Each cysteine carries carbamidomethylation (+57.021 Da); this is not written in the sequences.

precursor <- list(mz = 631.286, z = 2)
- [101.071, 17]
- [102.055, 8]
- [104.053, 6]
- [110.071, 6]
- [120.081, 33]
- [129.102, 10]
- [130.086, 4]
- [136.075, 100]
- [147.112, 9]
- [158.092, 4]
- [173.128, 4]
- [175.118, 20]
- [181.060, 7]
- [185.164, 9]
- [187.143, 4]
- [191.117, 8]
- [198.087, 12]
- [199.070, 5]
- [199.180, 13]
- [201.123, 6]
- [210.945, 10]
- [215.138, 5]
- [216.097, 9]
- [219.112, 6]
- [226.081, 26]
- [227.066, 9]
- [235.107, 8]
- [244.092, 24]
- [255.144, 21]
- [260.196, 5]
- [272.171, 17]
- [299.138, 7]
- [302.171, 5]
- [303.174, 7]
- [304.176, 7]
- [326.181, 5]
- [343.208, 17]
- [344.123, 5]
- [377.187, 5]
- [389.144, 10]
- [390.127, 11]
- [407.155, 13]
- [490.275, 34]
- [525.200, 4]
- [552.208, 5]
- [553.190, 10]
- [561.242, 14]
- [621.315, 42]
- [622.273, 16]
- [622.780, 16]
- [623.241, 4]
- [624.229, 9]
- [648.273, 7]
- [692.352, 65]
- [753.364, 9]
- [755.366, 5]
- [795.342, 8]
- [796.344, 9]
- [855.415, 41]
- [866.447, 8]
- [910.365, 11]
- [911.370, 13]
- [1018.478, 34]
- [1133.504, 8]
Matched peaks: 175.118: y1 +R, 272.171: y2 +P, 343.208: y3 +A, 490.275: y4 +F, 621.315: y5 +M, 692.352: y6 +A, 855.415: y7 +Y, 1018.478: y8 +Y, 1133.504: y9 +D, 244.092: b2 +QD, 407.155: b3 +Y, 158.092: y1-NH3, 255.144: y2-NH3, 326.181: y3-NH3, 226.081: b2-H2O, 227.066: b2-NH3, 389.144: b3-H2O, 390.127: b3-NH3, 552.208: b4-H2O, 553.190: b4-NH3, 623.241: b5-H2O, 624.229: b5-NH3, 101.071: a1, 216.097: a2, 191.117: internal FA-CO, 219.112: internal FA, 104.053: imm(M), 120.081: imm(F), 136.075: imm(Y)
Ranking: {"QDYYAMFAPR": "almost certain"}
Modifications: none; Calculated mass: 1260.5597 Da; Share of listed intensity explained: 69%; Protein: Paxillin-like isoform X1 (LOC116305734, A0A6P8J055); Location: 377-386; Order not shown by the fragments: none
Probable second peptide in the scan: FSHPGVQLIDFSPCER (3+), giving 235.107: b2, 561.242: y4, 648.273: y5, 753.364: b7, 795.342: y6, 866.447: b8, 910.365: y7

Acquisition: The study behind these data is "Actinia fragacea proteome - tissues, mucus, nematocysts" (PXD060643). Derived from Actinia fragacea. Protease: trypsin. MS used: Q Exactive HF.